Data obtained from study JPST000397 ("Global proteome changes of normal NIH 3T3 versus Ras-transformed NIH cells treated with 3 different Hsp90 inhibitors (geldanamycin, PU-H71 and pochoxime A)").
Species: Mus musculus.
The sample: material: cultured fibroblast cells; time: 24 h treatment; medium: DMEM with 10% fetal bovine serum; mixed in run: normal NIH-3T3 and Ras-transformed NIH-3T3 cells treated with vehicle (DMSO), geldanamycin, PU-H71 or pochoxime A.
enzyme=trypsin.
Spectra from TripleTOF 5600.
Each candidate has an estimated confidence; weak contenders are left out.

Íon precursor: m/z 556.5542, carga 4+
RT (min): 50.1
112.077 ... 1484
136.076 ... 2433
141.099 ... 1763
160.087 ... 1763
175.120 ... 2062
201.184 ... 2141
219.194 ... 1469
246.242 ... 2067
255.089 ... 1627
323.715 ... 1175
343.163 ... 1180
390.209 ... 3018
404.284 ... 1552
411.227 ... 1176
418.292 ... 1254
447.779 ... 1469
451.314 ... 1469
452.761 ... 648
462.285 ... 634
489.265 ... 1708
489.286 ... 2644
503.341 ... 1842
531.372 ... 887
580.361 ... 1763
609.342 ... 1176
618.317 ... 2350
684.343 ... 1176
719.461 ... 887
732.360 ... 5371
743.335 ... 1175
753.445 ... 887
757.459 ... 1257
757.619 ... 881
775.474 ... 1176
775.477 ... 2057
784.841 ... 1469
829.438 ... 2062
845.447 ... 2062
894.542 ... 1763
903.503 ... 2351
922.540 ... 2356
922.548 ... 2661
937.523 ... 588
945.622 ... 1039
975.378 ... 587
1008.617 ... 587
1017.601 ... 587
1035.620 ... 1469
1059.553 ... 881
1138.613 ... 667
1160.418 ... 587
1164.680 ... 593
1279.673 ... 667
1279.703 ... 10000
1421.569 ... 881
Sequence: [iTRAQ8plex]-RGGVTFLEDVLNEVQSR [99%]
Mods: an iTRAQ 8-plex tag on the N-terminus
Monoisotopic mass: 2222.1962 Da
Precursor error: -3.8 ppm
Matched intensity: 43%
Bond coverage: 11 of 16
Species: Mus musculus
Measured neutral mass: 2222.188 Da
Residues whose order the peaks leave open: R1-T5, Q15-S16
Interpreted peaks:
112.077 ... 1484 ?
136.076 ... 2433 ?
141.099 ... 1763 ?
160.087 ... 1763 ?
175.120 ... 2062 y1
201.184 ... 2141 ?
219.194 ... 1469 ?
246.242 ... 2067 ?
255.089 ... 1627 ?
323.715 ... 1175 ?
343.163 ... 1180 NEV internal
390.209 ... 3018 y3
404.284 ... 1552 ?
411.227 ... 1176 ?
418.292 ... 1254 ?
447.779 ... 1469 ?
451.314 ... 1469 ?
452.761 ... 648 b6-H2O^2+
462.285 ... 634 ?
489.265 ... 1708 ?
489.286 ... 2644 y4
503.341 ... 1842 ?
531.372 ... 887 ?
580.361 ... 1763 ?
609.342 ... 1176 ?
618.317 ... 2350 y5
684.343 ... 1176 ?
719.461 ... 887 ?
732.360 ... 5371 y6
743.335 ... 1175 ?
753.445 ... 887 ?
757.459 ... 1257 b5-H2O
757.619 ... 881 ?
775.474 ... 1176 b5
775.477 ... 2057 ?
784.841 ... 1469 ?
829.438 ... 2062 ?
845.447 ... 2062 y7
894.542 ... 1763 a6
903.503 ... 2351 ?
922.540 ... 2356 b6
922.548 ... 2661 ?
937.523 ... 588 ?
945.622 ... 1039 ?
975.378 ... 587 ?
1008.617 ... 587 ?
1017.601 ... 587 b7-H2O
1035.620 ... 1469 b7
1059.553 ... 881 y9
1138.613 ... 667 ?
1160.418 ... 587 ?
1164.680 ... 593 b8
1279.673 ... 667 ?
1279.703 ... 10000 b9
1421.569 ... 881 ?